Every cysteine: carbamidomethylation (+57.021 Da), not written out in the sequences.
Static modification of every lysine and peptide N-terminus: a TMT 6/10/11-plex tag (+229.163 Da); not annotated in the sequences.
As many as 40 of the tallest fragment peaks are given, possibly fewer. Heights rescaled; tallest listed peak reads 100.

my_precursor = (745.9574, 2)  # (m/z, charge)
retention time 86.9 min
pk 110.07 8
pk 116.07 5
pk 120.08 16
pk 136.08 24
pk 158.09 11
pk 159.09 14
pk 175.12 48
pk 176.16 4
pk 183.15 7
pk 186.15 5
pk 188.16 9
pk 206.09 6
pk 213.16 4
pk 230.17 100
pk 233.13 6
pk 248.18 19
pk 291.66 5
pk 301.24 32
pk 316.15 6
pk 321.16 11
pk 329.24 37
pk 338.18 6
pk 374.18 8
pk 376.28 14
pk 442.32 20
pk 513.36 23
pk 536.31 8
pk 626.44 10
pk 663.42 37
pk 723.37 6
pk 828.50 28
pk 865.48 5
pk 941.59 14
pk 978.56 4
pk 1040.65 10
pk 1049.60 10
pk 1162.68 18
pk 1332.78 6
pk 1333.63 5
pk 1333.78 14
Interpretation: VLAISDLVIYR (99%)
Modified residues: only the fixed ones
Elemental formula: C67[13C]4H120N15[15N]O18
Cleavages seen: 9 of 10
Matched peaks:
230.17 tag ion
175.12 y1
663.42 y5
329.24 b1
301.24 a1
828.50 b6
136.08 Imm-Y
513.36 b3
442.32 b2
1162.68 y10
941.59 b7
321.16 y2-NH3
158.09 y1-NH3
626.44 b4
1049.60 y9
1040.65 b8
338.18 y2
316.15 int(ISD)
865.48 y7
213.16 int(LV)
978.56 y8

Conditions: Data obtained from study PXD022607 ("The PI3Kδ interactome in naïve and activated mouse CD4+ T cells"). Sample organism: Mus musculus. Sample conditions: material: CD4+ T cell blasts; extract: streptavidin affinity purification; mixed: p110δ-AviTag vs control pull-down, unstimulated vs TCR-stimulated. The enzyme used for digestion was trypsin. Recorded with HCD fragmentation (instrument: Q Exactive Plus).